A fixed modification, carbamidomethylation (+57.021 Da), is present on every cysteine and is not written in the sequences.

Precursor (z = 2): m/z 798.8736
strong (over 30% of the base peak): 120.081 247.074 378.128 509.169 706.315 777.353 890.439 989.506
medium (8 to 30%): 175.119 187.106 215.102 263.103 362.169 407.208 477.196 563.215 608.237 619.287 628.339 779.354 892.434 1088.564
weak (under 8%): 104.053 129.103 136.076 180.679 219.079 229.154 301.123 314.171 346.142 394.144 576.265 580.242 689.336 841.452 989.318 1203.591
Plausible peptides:
1. MDFDVVIASPDTMR	almost certain, 99%
Calculated monoisotopic mass: 1595.7324 Da
Matched intensity: 86%
Bonds covered: 10 of 13
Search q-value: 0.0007
Neutral mass: 1595.733 Da
Specificity: one end was not made by the enzyme
Residues the ladder does not order: M1-D2, P10-D11, T12-M13
Fragment matches: 104.053 (immonium M), 120.081 (immonium F), 175.119 (y1), 187.106 (int. DV-CO), 215.102 (int. DV), 219.079 (a2), 247.074 (b2), 263.103 (int. DF), 314.171 (int. DVV), 362.169 (int. FDV), 378.128 (int. DFD), 394.144 (b3), 407.208 (y3), 477.196 (int. DFDV), 509.169 (b4), 580.242 (a5), 608.237 (b5), 619.287 (y5), 706.315 (y6), 777.353 (y7), 890.439 (y8), 989.506 (y9), 1088.564 (y10), 1203.591 (y11)

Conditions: Digestion enzyme: trypsin. Spectra were acquired by HCD fragmentation; the instrument was Q Exactive HF.